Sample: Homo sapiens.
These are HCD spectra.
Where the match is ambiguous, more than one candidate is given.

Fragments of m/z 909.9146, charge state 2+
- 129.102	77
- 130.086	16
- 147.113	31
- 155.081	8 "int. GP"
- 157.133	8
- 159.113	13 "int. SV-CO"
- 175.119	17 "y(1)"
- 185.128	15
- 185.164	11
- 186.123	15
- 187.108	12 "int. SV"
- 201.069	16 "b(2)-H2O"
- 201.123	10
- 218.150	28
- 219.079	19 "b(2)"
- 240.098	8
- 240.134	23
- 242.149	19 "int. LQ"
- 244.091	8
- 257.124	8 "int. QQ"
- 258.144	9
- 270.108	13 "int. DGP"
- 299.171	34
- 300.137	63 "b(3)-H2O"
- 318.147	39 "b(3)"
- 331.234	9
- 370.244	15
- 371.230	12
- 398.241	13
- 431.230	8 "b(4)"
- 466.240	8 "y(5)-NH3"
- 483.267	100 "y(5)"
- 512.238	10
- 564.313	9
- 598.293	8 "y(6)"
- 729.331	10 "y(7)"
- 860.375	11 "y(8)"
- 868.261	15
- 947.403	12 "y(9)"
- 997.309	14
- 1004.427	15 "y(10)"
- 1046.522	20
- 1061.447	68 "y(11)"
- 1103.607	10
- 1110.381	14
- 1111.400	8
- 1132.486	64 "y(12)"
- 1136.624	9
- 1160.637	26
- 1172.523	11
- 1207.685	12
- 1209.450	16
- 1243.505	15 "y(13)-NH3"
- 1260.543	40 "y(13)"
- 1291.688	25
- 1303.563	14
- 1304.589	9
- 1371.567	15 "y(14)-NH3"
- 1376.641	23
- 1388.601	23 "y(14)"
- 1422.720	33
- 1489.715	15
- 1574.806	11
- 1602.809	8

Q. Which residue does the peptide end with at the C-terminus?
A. Arginine, symbol R.

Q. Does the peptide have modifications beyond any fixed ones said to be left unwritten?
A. Nope.

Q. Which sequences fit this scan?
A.
* MSVLQQAGGSMMDGPGPR (confidence 0.99)
Probably co-isolated: LANVMMGPYRQDLLAK [z=2] - y(1) 147.113, b(2) 185.128, y(2) 218.150, b(3) 299.171, y(3) 331.234, b(4) 398.241, y(10) 1160.637, y(11) 1291.688, b(12) 1376.641, y(12) 1422.720, b(13) 1489.715, b(14) 1602.809